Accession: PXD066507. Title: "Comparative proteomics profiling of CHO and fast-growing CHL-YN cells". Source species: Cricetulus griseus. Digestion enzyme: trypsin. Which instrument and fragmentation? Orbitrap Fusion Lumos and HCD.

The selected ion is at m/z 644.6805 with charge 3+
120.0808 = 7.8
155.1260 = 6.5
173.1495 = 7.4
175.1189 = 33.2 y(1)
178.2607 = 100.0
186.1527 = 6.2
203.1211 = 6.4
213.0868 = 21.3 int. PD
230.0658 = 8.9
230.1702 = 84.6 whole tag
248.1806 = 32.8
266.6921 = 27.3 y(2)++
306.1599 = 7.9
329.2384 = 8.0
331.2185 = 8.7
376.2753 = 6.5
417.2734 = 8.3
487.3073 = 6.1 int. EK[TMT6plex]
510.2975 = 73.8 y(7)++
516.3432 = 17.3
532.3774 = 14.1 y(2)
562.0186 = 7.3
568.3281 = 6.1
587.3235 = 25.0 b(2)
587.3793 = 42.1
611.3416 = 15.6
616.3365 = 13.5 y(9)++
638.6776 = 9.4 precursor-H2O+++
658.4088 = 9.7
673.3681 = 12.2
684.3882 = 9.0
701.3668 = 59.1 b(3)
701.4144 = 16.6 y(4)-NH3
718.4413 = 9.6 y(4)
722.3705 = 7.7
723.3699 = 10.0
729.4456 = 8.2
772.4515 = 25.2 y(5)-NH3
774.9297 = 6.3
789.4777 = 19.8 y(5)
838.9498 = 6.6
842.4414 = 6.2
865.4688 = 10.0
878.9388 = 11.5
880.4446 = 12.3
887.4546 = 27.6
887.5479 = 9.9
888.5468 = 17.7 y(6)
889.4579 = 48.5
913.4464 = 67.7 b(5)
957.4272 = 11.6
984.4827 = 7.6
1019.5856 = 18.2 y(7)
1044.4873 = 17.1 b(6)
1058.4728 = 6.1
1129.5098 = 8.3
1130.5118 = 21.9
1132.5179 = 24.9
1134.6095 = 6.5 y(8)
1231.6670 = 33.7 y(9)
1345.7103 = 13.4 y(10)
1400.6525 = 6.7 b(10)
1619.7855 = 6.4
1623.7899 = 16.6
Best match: [TMT6plex]-EK[Succinyl]NPDMVAGEK[TMT6plex]R (90%)
Explained intensity: 51%; Bond coverage: 9 of 11; Measured neutral mass: 1931.020 Da; Residues whose order the peaks leave open: E1-K2, G9-E10